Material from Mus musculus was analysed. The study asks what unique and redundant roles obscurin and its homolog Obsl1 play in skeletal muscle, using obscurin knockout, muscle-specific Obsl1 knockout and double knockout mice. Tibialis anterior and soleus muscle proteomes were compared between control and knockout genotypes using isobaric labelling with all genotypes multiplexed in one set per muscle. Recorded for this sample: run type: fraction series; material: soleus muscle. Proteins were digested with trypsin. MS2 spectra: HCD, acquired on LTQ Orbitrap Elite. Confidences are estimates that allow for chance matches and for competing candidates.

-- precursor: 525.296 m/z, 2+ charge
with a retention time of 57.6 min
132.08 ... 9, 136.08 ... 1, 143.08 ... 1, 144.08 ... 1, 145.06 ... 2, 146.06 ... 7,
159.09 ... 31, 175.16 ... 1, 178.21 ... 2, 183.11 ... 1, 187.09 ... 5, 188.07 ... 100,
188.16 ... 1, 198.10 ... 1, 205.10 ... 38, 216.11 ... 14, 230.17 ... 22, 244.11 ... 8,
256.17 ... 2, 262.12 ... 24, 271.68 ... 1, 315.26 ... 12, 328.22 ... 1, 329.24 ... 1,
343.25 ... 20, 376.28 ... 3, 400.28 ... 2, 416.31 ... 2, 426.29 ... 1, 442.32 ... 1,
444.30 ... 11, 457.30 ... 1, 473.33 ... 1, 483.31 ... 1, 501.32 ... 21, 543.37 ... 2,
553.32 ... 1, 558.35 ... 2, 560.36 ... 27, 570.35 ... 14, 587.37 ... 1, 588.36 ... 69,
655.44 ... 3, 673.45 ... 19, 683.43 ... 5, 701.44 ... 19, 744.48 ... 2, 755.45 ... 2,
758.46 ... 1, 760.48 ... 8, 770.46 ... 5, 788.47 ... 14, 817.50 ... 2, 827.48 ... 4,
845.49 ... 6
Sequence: (tmt)-LTGSLSGW (confidence 99%)
PTMs: a TMT 6/10/11-plex tag on the N-terminus
Formula: C45[13C]4H77N10[15N]O14
Explained intensity: 70%
From protein: Aconitate hydratase, mitochondrial (Aco2, Q99KI0)
Protein's organism: Mus musculus
Residues the ladder does not order: none
Fragment assignments:
* 588.36 = b4
* 205.10 = y1
* 159.09 = immonium W
* 560.36 = a4
* 262.12 = y2
* 230.17 = cleaved tag
* 501.32 = b3
* 343.25 = b1
* 701.44 = b5
* 673.45 = a5
* 570.35 = b4-H2O
* 788.47 = b6
* 315.26 = a1
* 444.30 = b2
* 244.11 = y2-H2O
* 760.48 = a6
* 845.49 = b7
* 683.43 = b5-H2O
* 770.46 = b6-H2O
* 187.09 = y1-H2O
* 827.48 = b7-H2O
* 817.50 = a7
* 145.06 = GS internal
* 416.31 = a2
* 473.33 = a3
* 483.31 = b3-H2O
* 426.29 = b2-H2O